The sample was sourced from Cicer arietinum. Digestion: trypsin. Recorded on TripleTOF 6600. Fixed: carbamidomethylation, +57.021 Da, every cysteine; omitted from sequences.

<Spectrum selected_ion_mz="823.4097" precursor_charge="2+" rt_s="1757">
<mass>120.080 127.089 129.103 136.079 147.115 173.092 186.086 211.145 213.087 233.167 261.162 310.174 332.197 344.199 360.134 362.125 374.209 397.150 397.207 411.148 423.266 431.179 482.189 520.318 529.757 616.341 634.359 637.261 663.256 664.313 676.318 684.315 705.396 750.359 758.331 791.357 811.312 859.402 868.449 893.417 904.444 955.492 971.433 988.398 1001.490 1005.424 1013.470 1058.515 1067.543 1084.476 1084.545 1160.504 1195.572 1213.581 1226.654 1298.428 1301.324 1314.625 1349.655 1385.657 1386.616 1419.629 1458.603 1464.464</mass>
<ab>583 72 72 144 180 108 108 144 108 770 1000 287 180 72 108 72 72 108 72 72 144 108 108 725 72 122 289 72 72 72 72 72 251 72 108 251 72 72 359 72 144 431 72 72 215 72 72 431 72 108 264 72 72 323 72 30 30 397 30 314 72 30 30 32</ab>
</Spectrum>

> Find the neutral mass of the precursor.
1644.805 Da [(m/z − 1.00728) × 2].

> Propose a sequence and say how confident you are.
FLATEESYANPLYK
Confidence in the match: 0.99

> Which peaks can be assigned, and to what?
120.080 -> F immonium, 129.103 -> y1-H2O, 147.115 -> y1, 173.092 -> internal AT, 186.086 -> internal AN, 211.145 -> internal PL, 233.167 -> a2, 261.162 -> b2, 310.174 -> y2, 332.197 -> b3, 374.209 -> internal PLY, 423.266 -> y3, 431.179 -> internal ATEE, 520.318 -> y4, 634.359 -> y5, 684.315 -> y12-H2O++, 705.396 -> y6, 868.449 -> y7, 955.492 -> y8, 1084.545 -> y9, 1195.572 -> y10-H2O, 1213.581 -> y10, 1314.625 -> y11, 1385.657 -> y12

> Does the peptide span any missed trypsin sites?
Zero missed sites.

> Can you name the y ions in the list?
y1, y2, y3, y4, y5, y6, y7, y8, y9, y10, y11 and y12.

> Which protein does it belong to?
Uncharacterized protein LOC101505893 (LOC101505893, A0A1S2YD06), residues 198 to 211.